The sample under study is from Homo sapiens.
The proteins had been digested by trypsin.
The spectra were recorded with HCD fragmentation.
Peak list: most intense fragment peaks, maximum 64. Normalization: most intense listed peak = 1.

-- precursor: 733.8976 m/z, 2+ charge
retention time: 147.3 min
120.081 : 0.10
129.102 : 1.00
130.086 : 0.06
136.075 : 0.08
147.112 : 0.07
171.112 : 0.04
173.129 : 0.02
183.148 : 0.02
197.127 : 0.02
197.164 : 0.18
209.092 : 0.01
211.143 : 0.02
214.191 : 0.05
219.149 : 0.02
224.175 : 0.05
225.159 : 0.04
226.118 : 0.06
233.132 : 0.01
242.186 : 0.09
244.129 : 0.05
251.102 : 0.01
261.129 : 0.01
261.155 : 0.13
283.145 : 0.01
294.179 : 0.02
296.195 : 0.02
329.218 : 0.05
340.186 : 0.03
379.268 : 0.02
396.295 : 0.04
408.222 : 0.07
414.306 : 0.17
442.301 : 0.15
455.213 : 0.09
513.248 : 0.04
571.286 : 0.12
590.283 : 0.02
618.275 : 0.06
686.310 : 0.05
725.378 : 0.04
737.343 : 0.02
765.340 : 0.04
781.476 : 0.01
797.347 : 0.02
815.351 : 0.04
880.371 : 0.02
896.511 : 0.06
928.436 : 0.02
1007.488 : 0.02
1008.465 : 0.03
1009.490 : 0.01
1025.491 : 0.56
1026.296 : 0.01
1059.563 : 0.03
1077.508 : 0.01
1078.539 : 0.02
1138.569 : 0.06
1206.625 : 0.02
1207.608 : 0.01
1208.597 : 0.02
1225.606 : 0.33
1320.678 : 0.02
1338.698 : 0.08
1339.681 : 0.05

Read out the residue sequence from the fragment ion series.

The precursor's neutral mass is 1465.781 Da, given m/z 733.8976 and charge 2+.

Take water plus a proton (19.018) as the start and read the y series from the C-terminus:
y1 147.112: +128.094 = K
y2 261.155: +114.043 = N
y3 408.222: +147.067 = F
y4 571.286: +163.064 = Y
y5 686.310: +115.024 = D
y6 815.351: +129.041 = E
y7 928.436: +113.085 = L/I
y8 1025.491: +97.055 = P
y9 1138.569: +113.078 = L/I
y10 1225.606: +87.037 = S
y11 1338.698: +113.092 = L/I
The whole peptide (MH+) lies 128.09 above the last y ion, matching K

Series: b; read from: N-terminus; start: a proton (1.007):
b2 242.186: +241.179 = a gap that fits K + L/I (order open)
b3 329.218: +87.032 = S
b4 442.301: +113.083 = L/I
b(n) 781.476: +339.175 = a stretch that the mass alone does not identify
b(n) 896.511: +115.035 = D
b(n) 1059.563: +163.052 = Y
b(n) 1206.625: +147.062 = F
b(n) 1320.678: +114.053 = N
Remainder from the last b ion to MH+ minus water: 128.10 = K

Answer: the peptide is KISLPIEDYFNK, with calculated mass 1465.782 Da. These steps cannot tell L from I.

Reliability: secure, 99%
Peaks accounted for:
129.10,y1-H2O
1025.49,y8
1225.61,y10
414.31,a4
442.30,b4
261.16,y2
571.29,y4
120.08,imm. F
242.19,b2
455.21,internal PIED
1338.70,y11
136.08,imm. Y
147.11,y1
408.22,y3
896.51,b8
1138.57,y9
130.09,y1-NH3
618.28,internal PIEDY
214.19,a2
224.18,b2-H2O
244.13,y2-NH3
329.22,b3
686.31,y5
815.35,y6
225.16,b2-NH3
725.38,precursor-NH3²⁺
765.34,internal PIEDYF
513.25,y8²⁺
340.19,internal PIE
1059.56,b9
1008.47,y8-NH3
183.15,internal LP-CO
211.14,internal LP
1320.68,b11
797.35,y6-H2O
928.44,y7
1206.63,b10
1007.49,y8-H2O
781.48,b7
1207.61,y10-H2O